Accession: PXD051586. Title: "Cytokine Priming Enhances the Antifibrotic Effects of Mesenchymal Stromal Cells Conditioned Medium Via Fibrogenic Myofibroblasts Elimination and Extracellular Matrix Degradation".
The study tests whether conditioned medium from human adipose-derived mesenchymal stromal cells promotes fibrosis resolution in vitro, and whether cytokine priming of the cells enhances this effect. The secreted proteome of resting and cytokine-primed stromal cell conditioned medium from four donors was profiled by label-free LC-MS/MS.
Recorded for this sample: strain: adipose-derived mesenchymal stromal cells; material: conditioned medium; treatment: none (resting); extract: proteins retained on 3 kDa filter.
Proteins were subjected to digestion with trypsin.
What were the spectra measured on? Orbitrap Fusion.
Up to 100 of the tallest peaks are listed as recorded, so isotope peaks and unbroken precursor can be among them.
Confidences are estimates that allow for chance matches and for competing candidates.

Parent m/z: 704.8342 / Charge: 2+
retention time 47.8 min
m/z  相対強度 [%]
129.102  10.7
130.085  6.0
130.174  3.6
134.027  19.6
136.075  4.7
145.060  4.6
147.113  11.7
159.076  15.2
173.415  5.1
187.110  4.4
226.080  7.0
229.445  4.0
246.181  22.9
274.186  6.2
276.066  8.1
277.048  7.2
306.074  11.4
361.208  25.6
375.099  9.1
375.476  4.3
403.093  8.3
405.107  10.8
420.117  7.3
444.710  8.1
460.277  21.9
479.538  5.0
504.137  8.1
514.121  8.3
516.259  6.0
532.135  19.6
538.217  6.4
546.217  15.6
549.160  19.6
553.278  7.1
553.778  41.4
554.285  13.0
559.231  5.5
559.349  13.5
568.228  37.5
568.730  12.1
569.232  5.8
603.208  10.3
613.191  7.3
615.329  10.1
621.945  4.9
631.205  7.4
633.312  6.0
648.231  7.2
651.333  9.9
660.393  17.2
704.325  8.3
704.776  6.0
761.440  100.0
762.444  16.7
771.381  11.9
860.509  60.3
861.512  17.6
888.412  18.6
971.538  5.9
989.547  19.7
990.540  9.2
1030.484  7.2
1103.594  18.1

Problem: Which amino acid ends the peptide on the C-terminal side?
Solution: K (lysine).

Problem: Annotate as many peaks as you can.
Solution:
mz,ion
129.102,y1-H2O+
130.085,y1-NH3+
145.060,b2+
147.113,y1+
246.181,y2+
276.066,int C(cm)N
306.074,b3+
361.208,y3+
403.093,b4-NH3+
405.107,int C(cm)NE
420.117,b4+
460.277,y4+
532.135,b5-NH3+
549.160,b5+
559.349,y5+
631.205,b6-NH3+
648.231,b6+
660.393,y6+
761.440,y7+
762.444,y7+ iso1
860.509,y8+
861.512,y8+ iso1
971.538,y9-H2O+
989.547,y9+
1103.594,y10+

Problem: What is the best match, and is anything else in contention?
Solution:
1. SGC(cm)NEVTTVVDVK, probability 0.99

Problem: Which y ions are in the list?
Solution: y1, y2, y3, y4, y5, y6, y7, y8, y9 and y10.

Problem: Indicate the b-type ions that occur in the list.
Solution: b2, b3, b4, b5 and b6.